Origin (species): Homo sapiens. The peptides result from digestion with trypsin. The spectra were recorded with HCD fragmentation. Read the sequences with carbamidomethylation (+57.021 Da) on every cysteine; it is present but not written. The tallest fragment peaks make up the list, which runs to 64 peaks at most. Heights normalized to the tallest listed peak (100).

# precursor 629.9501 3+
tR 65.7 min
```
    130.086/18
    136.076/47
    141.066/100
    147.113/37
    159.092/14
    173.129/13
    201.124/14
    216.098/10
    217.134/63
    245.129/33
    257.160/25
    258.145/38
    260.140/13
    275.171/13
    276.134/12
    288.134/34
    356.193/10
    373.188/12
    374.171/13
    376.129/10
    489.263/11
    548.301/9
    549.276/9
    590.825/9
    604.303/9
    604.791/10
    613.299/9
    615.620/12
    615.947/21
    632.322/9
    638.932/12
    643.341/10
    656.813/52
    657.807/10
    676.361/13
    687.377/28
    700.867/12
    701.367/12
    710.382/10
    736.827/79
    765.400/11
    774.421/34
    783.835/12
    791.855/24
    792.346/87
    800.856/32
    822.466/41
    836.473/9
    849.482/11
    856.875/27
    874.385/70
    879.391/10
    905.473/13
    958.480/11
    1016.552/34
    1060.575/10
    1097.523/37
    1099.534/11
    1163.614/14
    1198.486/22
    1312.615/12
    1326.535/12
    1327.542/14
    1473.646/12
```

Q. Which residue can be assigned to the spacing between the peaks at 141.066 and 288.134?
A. The distance between the peaks is 147.068, which fits the residue mass of phenylalanine (F), 147.068.

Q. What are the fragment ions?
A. {"147.113": "y1", "275.171": "y2", "822.466": "y6", "1097.523": "y8", "613.299": "y9++", "1312.615": "y10", "656.813": "y10++", "736.827": "y11++", "800.856": "y12++", "874.385": "y13++", "141.066": "b1", "288.134": "b2", "130.086": "y1-NH3", "257.160": "y2-H2O", "258.145": "y2-NH3", "791.855": "y12-H2O++", "792.346": "y12-NH3++", "260.140": "a2", "216.098": "internal-SQ", "276.134": "internal-FQ", "376.129": "internal-QCS", "548.301": "internal-MRFI"}

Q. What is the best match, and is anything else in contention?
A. [+43.0058]-PFQCSQCDMRFIQK (firm)

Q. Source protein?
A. Zinc finger protein 148 (ZNF148, Q9UQR1), residues 198 to 211.

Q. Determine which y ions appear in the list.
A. y1, y2, y6, y8, y9, y10, y11, y12 and y13.